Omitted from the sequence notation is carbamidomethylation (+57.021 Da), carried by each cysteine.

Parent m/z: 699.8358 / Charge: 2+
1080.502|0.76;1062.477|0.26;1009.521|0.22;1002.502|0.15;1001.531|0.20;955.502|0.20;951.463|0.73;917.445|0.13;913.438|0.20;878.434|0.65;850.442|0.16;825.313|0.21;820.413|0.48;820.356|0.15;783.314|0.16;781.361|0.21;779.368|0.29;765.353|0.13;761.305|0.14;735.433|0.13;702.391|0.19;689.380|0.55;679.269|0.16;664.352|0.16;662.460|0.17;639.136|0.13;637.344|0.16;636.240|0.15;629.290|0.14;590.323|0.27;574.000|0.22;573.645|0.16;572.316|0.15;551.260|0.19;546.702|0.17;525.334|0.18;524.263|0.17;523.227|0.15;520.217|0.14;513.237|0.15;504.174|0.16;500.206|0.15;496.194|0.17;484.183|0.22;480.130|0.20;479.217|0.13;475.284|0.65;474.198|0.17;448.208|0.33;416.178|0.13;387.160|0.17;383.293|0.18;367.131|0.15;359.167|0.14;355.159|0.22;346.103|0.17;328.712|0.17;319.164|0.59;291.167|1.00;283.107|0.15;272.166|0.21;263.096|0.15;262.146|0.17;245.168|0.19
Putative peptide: (ac)-IYEMMDVALSGK 0.75
Ions assigned:
- y3, 291.167
- y5, 475.284
- y7, 689.380
- y8, 820.413
- y9, 951.463
- y10, 1080.502
- b2, 319.164
- b3, 448.208
- b6, 825.313
- y10-H2O, 1062.477

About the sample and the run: Taxon: Arabidopsis thaliana. Sample conditions: extract: IgG bead affinity purification, in-gel tryptic digest. Protein digestion was performed with trypsin. For these measurements the instrument was maXis.